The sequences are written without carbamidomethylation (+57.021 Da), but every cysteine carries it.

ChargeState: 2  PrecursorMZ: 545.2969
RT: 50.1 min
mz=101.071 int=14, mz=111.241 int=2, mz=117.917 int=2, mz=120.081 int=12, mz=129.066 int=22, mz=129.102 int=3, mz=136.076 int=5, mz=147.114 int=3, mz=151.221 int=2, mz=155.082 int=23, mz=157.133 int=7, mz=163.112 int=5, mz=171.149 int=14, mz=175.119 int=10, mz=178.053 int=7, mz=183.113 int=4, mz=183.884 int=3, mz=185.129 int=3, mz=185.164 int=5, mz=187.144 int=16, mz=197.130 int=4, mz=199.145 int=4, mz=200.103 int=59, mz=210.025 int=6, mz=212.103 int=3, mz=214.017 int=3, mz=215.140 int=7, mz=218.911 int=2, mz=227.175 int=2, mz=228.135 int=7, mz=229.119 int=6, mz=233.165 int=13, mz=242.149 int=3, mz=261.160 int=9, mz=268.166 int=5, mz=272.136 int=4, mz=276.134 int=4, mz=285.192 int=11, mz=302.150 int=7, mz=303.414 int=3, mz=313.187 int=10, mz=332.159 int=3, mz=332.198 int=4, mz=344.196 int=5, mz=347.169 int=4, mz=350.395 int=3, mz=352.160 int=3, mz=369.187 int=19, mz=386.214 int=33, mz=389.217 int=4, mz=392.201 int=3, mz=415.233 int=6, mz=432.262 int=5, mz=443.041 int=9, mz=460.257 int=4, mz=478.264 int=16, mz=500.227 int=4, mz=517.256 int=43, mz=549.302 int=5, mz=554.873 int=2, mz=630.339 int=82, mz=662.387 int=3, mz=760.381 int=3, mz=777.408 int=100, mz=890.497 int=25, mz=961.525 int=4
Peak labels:
  175.119 y1 +R
  386.214 y3 +PN
  517.256 y4 +M
  630.339 y5 +L
  777.408 y6 +F
  890.497 y7 +L
  961.525 y8 +A
  129.066 b2 +GA
  200.103 b3 +A
  313.187 b4 +L
  460.257 b5 +F
  272.136 y2-NH3
  369.187 y3-NH3
  500.227 y4-NH3
  760.381 y6-NH3
  101.071 a2
  285.192 a4
  432.262 a5
  157.133 internal AL-CO
  185.129 internal AL
  212.103 internal PN
  233.165 internal LF-CO
  261.160 internal LF
  332.198 internal ALF
  392.201 internal FLM
  120.081 immonium F
Likeliest peptide: GAALFLMPNR
Match confidence: 99%
PTMs: none
Matched intensity: 70%
Residues the ladder does not order: G1-A2, P8-N9

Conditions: Digested with trypsin. The instrument in this experiment was Q Exactive; ions were fragmented by HCD.